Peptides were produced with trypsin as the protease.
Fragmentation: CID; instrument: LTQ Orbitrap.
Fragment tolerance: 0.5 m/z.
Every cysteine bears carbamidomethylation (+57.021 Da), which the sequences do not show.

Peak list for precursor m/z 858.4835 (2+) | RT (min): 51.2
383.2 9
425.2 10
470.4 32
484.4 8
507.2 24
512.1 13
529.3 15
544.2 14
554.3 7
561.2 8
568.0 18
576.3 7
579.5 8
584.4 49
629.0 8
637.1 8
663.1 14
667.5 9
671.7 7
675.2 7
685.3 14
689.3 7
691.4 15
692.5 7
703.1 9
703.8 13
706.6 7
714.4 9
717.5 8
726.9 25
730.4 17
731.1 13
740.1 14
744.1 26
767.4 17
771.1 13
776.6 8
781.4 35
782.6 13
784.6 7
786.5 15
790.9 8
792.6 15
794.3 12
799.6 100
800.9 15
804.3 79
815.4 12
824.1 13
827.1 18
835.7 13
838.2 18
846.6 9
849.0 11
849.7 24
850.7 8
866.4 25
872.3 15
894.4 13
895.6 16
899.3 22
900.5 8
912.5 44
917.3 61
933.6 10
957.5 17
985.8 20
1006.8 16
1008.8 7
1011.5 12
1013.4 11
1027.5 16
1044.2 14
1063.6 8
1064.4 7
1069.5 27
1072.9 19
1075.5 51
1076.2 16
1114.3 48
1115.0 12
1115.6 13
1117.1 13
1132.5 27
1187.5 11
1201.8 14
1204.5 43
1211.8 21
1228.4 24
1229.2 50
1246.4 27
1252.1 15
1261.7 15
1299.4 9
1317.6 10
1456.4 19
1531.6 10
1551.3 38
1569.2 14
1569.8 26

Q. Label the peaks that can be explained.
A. 470.4 = y4 | 584.4 = y5 | 685.3 = y6 | 799.6 = y7 | 912.5 = y8 | 1075.5 = y9 | 1204.5 = y10 | 1317.6 = y11 | 1531.6 = y13 | 512.1 = b5 | 804.3 = b7 | 917.3 = b8 | 1132.5 = b10 | 1246.4 = b11 | 1569.8 = b14 | 1187.5 = y10-NH3 | 899.3 = b8-H2O | 1013.4 = b9-H2O | 849.7 = parent-H2O++

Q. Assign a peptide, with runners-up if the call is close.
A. LADVLEYLNTNPILK
Confidence: 99%

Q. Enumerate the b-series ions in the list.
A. b5, b7, b8, b10, b11 and b14.